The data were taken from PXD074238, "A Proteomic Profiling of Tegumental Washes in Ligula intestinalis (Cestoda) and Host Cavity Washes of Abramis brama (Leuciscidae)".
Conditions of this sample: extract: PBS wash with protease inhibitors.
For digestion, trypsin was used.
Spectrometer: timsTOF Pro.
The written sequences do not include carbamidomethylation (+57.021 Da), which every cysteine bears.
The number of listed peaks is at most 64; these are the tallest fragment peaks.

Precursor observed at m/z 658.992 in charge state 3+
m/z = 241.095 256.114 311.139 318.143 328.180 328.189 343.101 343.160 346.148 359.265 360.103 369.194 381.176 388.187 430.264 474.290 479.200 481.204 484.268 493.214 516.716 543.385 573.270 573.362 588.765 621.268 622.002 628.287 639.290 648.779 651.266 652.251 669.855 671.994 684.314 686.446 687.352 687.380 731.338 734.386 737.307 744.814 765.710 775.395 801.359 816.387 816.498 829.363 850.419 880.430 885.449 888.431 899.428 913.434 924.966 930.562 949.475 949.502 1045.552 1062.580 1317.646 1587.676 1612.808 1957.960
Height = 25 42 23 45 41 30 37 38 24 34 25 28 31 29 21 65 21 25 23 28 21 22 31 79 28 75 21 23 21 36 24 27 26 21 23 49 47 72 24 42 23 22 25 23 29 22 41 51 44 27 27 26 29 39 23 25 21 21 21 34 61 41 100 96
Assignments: 328.189 internal-LVD, 359.265 y3, 360.103 internal-DDE, 474.290 y4, 493.214 b4-NH3, 573.362 y5, 621.268 b5-H2O, 686.446 y6, 888.431 y14^2+, 1045.552 y9, 1612.808 y13
Putative peptide: QAYFEKYDDELVDVLK (strong, 90%)
Chemical formula: C91H135N19O30 | Bonds covered: 7 of 15 | Stretches of unproven order: Q1-A2, F4-Y7, D8-E10, V14-K16